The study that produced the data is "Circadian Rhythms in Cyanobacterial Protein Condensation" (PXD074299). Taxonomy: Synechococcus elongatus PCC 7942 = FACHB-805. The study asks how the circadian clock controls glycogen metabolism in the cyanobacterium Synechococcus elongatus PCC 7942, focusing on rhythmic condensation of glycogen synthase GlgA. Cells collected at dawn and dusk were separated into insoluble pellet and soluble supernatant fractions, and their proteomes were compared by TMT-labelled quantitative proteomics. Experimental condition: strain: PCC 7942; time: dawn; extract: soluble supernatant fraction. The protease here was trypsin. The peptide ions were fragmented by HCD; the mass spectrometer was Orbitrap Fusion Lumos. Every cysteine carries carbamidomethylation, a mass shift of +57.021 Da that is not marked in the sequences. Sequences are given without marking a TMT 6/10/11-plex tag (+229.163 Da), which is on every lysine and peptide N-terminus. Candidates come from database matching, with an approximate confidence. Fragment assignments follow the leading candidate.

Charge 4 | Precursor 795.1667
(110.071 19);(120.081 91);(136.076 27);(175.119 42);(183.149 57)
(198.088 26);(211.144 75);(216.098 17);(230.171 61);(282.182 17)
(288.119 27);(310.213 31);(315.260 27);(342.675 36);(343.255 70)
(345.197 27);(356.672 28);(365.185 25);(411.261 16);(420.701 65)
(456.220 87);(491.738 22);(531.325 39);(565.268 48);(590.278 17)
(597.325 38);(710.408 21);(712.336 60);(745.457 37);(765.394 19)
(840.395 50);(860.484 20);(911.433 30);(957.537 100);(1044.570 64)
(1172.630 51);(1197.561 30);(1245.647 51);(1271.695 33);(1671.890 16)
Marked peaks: y9+ 957.54, imm. F 120.08, internal-PL 211.14, y10+ 1044.57, tag ion 230.17, b4+ 712.34, internal-PL-CO 183.15, y11+ 1172.63, b5+ 840.40, b3+ 565.27, y1+ 175.12, y5+ 531.33, internal-PLVTGE 597.33, y7+ 745.46, y12+ 1271.70, internal-PLV 310.21, b6+ 911.43, b10+ 1197.56, internal-TGE 288.12, internal-QS-H2O 198.09, y8+ 860.48, internal-APL 282.18, internal-QS 216.10, internal-PLVT 411.26, y16+ 1671.89
Putative IDs:
- M[Oxidation]MGFQAAGSAPLVTGEIVQSPDTIATAIR [low]
- MM[Oxidation]GFQAAGSAPLVTGEIVQSPDTIATAIR [low]
These differ only in where the modification sits.
Source protein: Threonine synthase (Synpcc7942_2612, Q31JX7)
Protein positions: 230-258
Protein's organism: Synechococcus elongatus
Neutral mass: 3176.638 Da